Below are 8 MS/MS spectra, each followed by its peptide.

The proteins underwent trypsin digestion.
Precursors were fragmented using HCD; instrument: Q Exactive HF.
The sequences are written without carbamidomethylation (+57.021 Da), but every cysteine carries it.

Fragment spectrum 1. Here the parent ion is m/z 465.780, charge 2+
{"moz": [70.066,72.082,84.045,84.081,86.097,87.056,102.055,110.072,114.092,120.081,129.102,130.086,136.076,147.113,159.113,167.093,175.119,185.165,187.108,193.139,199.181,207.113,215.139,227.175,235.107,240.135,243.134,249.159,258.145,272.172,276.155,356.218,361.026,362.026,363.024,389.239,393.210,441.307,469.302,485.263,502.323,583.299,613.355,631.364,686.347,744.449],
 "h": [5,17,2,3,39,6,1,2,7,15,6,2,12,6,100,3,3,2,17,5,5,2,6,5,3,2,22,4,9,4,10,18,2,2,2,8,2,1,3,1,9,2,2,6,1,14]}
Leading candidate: SVLELIEK
Certainty: 99%
Other candidates: none
Formula: C42H75N9O14; Explained intensity: 78%; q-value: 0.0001
Interpreted peaks:
147.113  y1
276.155  y2
389.239  y3
502.323  y4
631.364  y5
744.449  y6
187.108  b2
129.102  y1-18
130.086  y1-17
258.145  y2-18
613.355  y5-18
159.113  a2
199.181  int(LI-28)
215.139  int(LE-28)
227.175  int(LI)
243.134  int(LE)
356.218  int(LEL)
469.302  int(LELI)
485.263  int(ELIE)
72.082  imm(V)
84.045  imm(E-18)
84.081  imm(K-17)
86.097  imm(L/I)
102.055  imm(E)

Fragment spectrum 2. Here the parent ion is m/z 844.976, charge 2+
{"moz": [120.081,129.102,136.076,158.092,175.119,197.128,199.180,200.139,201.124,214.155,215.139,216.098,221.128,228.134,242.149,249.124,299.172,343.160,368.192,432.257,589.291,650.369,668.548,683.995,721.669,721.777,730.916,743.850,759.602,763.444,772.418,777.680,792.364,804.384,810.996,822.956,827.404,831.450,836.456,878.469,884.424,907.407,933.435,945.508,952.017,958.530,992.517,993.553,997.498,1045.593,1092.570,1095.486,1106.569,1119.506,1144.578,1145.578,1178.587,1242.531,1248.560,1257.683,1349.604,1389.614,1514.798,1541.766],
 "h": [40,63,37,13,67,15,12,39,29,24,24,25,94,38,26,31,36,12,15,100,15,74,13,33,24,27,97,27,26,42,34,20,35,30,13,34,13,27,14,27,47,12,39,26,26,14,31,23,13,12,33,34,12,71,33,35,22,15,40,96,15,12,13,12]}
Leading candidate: IDRLVFSITPDASVR
Certainty: 90%
Other candidates: none
Formula: C75H125N21O23; Explained intensity: 26%; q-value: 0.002
Interpreted peaks:
175.119  y1
432.257  y4
945.508  y9
1092.570  y10
730.916  y13(2+)
1257.683  b11
158.092  y1-17
368.192  b3-17
201.124  a2
836.456  parent-17(2+)
120.081  imm(F)

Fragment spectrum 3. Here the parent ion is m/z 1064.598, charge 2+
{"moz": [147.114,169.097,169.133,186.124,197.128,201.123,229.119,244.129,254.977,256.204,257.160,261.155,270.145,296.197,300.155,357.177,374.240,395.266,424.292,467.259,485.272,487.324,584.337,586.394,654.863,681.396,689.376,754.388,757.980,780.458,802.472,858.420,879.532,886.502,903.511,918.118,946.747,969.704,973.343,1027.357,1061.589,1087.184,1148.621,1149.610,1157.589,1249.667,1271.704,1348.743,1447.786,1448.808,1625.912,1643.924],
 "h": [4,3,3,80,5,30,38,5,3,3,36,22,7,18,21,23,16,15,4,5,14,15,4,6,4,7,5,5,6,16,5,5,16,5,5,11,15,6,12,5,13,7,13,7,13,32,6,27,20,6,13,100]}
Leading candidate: DLAGKPVVVTSGTTSEVLLNK
Certainty: 99%
Other candidates: none
Formula: C93H162N24O32; Explained intensity: 83%; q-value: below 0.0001
Interpreted peaks:
147.114  y1
261.155  y2
374.240  y3
487.324  y4
586.394  y5
802.472  y7
903.511  y8
1061.589  y10
1148.621  y11
1249.667  y12
1348.743  y13
1447.786  y14
1643.924  y16
886.502  y17(2+)
229.119  b2
300.155  b3
357.177  b4
485.272  b5
681.396  b7
780.458  b8
879.532  b9
244.129  y2-17
1625.912  y16-18
467.259  b5-18
654.863  b14-18(2+)
201.123  a2
169.133  int(PV-28)
186.124  int(GK)
197.128  int(PV)
257.160  int(AGK)
296.197  int(PVV)
395.266  int(PVVV)
424.292  int(KPVV)

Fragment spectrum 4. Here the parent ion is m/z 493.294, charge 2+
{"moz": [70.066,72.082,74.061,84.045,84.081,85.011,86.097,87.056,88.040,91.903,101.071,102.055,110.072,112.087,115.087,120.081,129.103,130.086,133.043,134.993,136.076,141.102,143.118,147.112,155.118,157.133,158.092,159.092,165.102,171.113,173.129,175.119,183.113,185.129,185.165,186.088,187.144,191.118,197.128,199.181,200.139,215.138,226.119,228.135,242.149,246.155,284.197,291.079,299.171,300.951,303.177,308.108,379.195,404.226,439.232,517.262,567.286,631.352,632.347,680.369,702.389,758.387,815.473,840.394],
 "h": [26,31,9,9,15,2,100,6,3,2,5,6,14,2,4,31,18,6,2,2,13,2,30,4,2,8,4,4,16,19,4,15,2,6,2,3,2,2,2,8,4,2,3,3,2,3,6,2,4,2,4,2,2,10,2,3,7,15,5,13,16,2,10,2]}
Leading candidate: AVLANLTAGR
Certainty: 99%
Other candidates: none
Formula: C42H76N14O13; Explained intensity: 55%; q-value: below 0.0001
Interpreted peaks:
175.119  y1
303.177  y3
404.226  y4
631.352  y6
702.389  y7
815.473  y8
171.113  b2
284.197  b3
158.092  y1-17
143.118  a2
157.133  int(LA-28)
185.129  int(LA)
186.088  int(AN)
187.144  int(LT-28)
197.128  int(LT-18)
200.139  int(NL-28)
215.138  int(LT)
228.135  int(NL)
299.171  int(LAN)
72.082  imm(V)
74.061  imm(T)
86.097  imm(L/I)
87.056  imm(N)
112.087  imm(R-17)

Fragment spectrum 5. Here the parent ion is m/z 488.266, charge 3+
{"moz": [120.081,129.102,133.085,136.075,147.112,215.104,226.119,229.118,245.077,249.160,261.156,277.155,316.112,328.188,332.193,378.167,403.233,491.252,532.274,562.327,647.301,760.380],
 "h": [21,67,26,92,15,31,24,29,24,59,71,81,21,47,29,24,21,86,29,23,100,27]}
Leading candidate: YLVDVILDEAANK
Certainty: 99%
Other candidates: none
Formula: C66H107N15O22; Explained intensity: 88%; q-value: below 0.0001
Interpreted peaks:
147.112  y1
261.156  y2
332.193  y3
403.233  y4
532.274  y5
647.301  y6
760.380  y7
277.155  b2
491.252  b4
129.102  y1-18
249.160  a2
215.104  int(VD)
229.118  int(LD)
245.077  int(DE)
316.112  int(DEA)
328.188  int(LVD)
136.075  imm(Y)

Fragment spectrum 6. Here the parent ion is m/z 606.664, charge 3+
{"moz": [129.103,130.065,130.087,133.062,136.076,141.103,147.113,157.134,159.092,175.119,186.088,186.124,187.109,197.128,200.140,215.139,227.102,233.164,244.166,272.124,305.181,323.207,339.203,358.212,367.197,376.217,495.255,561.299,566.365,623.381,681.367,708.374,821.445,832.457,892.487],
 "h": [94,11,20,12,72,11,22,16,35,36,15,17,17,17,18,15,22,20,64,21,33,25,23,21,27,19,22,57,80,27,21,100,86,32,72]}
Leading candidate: EAAIQVSNIALFNAATGK
Certainty: 90%
Other candidates: none
Formula: C80H132N22O26; Explained intensity: 55%; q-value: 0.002
Interpreted peaks:
147.113  y1
305.181  y3
376.217  y4
561.299  y6
708.374  y7
821.445  y8
892.487  y9
272.124  b3
129.103  y1-18
130.087  y1-17
186.124  y2-18
187.109  y2-17
358.212  y4-18
367.197  b4-18
495.255  b5-18
681.367  b7-18
186.088  int(NA)

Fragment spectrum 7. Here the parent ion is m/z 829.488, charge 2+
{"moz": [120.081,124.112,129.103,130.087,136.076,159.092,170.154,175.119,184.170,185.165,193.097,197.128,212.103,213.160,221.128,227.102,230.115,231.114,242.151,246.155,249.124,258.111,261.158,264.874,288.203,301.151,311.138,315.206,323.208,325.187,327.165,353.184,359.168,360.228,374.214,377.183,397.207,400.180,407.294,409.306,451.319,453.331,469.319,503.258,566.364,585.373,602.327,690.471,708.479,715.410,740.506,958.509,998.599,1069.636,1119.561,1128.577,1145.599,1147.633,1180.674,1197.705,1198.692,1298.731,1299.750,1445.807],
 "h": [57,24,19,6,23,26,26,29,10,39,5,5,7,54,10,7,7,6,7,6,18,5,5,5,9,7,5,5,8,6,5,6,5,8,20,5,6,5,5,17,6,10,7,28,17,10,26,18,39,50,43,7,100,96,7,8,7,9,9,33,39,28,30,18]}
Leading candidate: VLFTQAGLLLVEQAR
Certainty: 99%
Other candidates: none
Formula: C76H128N20O21; Explained intensity: 58%; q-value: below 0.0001
Interpreted peaks:
175.119  y1
246.155  y2
374.214  y3
503.258  y4
602.327  y5
715.410  y6
998.599  y9
1069.636  y10
1197.705  y11
1298.731  y12
1445.807  y13
213.160  b2
360.228  b3
1180.674  y11-17
185.165  a2
212.103  int(TQ-18)
221.128  int(FT-28)
230.115  int(TQ)
231.114  int(FT-18)
242.151  int(AGL)
249.124  int(FT)
258.111  int(EQ)
261.158  int(LF)
301.151  int(TQA)
377.183  int(FTQ)
120.081  imm(F)

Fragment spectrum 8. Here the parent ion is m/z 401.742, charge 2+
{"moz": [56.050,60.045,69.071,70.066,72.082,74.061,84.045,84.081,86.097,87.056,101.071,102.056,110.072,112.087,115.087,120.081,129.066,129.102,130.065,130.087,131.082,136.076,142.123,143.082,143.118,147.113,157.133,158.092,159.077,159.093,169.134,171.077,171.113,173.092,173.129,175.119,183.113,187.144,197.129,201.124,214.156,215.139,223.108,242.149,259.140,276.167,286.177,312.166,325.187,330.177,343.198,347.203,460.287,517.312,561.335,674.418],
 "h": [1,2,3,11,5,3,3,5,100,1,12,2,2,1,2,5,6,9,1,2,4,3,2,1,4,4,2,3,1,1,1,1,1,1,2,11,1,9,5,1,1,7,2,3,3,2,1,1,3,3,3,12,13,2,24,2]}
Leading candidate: GAITIATR
Certainty: 99%
Other candidates: none
Formula: C34H63N11O11; Explained intensity: 72%; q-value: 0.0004
Interpreted peaks:
175.119  y1
276.167  y2
347.203  y3
460.287  y4
561.335  y5
674.418  y6
129.066  b2
242.149  b3
343.198  b4
158.092  y1-17
259.140  y2-17
330.177  y3-17
325.187  b4-18
101.071  a2
214.156  a3
173.092  int(AT)
187.144  int(IT-28)
197.129  int(IT-18)
215.139  int(IT)
286.177  int(AIT)
74.061  imm(T)
86.097  imm(L/I)
112.087  imm(R-17)